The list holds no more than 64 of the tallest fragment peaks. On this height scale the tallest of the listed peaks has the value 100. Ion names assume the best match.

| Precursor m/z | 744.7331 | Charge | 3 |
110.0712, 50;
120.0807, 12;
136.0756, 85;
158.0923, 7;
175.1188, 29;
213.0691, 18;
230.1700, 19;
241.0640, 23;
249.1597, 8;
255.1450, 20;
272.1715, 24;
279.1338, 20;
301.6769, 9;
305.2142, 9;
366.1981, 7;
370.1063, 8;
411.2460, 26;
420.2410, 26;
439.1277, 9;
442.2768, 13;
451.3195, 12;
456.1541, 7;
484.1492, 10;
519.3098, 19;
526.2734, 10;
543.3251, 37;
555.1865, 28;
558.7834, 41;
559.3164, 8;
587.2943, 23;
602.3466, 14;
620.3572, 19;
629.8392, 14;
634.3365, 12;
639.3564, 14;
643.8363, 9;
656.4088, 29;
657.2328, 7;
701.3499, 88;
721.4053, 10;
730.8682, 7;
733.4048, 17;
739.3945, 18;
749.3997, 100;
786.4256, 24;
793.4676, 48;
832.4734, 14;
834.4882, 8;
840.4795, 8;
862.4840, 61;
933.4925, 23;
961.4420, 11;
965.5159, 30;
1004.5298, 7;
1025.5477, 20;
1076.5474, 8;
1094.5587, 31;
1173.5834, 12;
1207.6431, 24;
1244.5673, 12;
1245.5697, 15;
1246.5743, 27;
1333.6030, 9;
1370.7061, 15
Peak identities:
| m/z | ion |
|---|---|
| 175.12 | y1 +R |
| 272.17 | y2 +P |
| 442.28 | y4 +AV |
| 543.33 | y5 +T |
| 656.41 | y6 +L |
| 793.47 | y7 +H |
| 965.52 | y9 +GN(+0.98) |
| 1094.56 | y10 +E |
| 1207.64 | y11 +L |
| 1370.71 | y12 +Y |
| 420.24 | b1 +(+304.21)-D |
| 519.31 | b2 +V |
| 620.36 | b3 +T |
| 749.40 | b4 +E |
| 862.48 | b5 +L |
| 1025.55 | b6 +Y |
| 158.09 | y1-NH3 |
| 255.15 | y2-NH3 |
| 1076.55 | y10-H2O |
| 602.35 | b3-H2O |
| 721.41 | a4 |
| 834.49 | a5 |
| 110.07 | imm H |
| 136.08 | imm Y |
| 305.21 | cleaved tag |
Match: (+304.21)-DVTELYLEGN(+0.98)HLTAVPR - 98%
Monoisotopic mass: 2231.1759 Da; Intensity explained: 53%; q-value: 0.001; From protein: Slit homolog 3 protein (SLIT3, O75094); Precursor neutral mass: 2231.177 Da

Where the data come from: Species of origin: Homo sapiens. Proteolysis was carried out with trypsin. Instrument and fragmentation method: Orbitrap Exploris 480, HCD.